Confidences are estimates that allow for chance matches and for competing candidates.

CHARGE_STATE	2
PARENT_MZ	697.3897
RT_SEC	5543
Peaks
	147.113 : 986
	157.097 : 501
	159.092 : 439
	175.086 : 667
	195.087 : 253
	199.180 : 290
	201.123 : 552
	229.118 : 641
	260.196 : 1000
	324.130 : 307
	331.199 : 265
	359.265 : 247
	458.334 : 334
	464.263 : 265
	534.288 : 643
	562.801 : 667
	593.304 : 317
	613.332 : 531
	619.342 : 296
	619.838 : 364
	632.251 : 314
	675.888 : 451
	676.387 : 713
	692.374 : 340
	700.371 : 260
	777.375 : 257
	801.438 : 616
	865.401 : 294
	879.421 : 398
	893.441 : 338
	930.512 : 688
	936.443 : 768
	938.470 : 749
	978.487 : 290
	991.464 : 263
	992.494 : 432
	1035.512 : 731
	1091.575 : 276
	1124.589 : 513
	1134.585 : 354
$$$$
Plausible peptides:
* (+43.01)-LLGHEVEDVVIK | probable, 85%
Mods: carbamylation on the N-terminus
Precursor error: +2.6 ppm
Bonds covered: 10 of 11
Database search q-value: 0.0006
Protein match: Regulator of nonsense transcripts 1 (Upf1, A0A0U1RS25)
Protein positions: 451-462
Species: Rattus norvegicus
Order taken from the database: E7-D8
Ion assignments:
147.113,y1
157.097,b1
195.087,GH internal
201.123,EV-CO internal
229.118,EV internal
260.196,y2
324.130,GHE internal
359.265,y3
458.334,y4
464.263,b4
534.288,y9++
562.801,y10++
593.304,b5
619.342,y11++
619.838,y11++ isotope
692.374,b6
930.512,y8
936.443,b8
1035.512,b9
1124.589,y10
1134.585,b10

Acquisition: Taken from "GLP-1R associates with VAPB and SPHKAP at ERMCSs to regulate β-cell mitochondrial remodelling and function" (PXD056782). The sample under study is from Rattus norvegicus. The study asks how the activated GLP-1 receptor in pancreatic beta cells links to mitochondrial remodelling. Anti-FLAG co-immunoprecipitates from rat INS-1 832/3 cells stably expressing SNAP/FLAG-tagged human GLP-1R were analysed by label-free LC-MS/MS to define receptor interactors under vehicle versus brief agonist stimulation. Conditions of this sample: material: beta cell line (insulinoma cells); extract: anti-FLAG co-immunoprecipitate, on-bead tryptic digest. Proteolysis was carried out with trypsin. The mass spectrometer used was Q Exactive, with HCD as the fragmentation method.